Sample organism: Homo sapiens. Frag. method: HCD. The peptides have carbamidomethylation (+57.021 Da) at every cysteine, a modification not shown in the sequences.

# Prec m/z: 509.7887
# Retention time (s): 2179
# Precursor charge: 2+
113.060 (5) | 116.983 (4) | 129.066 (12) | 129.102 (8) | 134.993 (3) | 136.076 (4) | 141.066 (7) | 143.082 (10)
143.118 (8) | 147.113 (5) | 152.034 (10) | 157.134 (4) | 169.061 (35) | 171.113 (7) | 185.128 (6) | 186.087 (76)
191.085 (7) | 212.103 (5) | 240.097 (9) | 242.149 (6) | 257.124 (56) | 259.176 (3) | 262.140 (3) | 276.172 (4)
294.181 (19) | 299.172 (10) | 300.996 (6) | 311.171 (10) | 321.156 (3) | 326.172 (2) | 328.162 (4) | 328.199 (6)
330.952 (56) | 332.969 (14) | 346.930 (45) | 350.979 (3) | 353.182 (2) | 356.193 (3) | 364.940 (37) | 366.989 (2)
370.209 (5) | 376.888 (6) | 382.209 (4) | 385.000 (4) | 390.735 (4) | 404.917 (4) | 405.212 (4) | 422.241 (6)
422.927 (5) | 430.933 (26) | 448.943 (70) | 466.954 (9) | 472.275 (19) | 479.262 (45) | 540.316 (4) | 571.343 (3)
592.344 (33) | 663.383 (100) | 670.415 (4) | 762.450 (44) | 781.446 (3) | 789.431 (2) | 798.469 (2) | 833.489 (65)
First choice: GQAVAIGQFK
P(correct): 99%
Molecular formula: C46H75N13O13; Explained intensity: 57%; Bond coverage: 8 of 9; Residues the ladder does not order: G1-Q2
Fragment matches:
y1+	147.113
y2+	294.181
y3+	422.241
y4+	479.262
y5+	592.344
y6+	663.383
y7+	762.450
y8+	833.489
b2+	186.087
b3+	257.124
b4+	356.193
b6+	540.316
y1-H2O+	129.102
y2-H2O+	276.172
y3-NH3+	405.212
b2-NH3+	169.061
b3-NH3+	240.097
a4+	328.199
int AV-CO	143.118
int AI-CO	157.134
int AV	171.113
int AI	185.128
int AVA	242.149
int QAV	299.172
int QAVA	370.209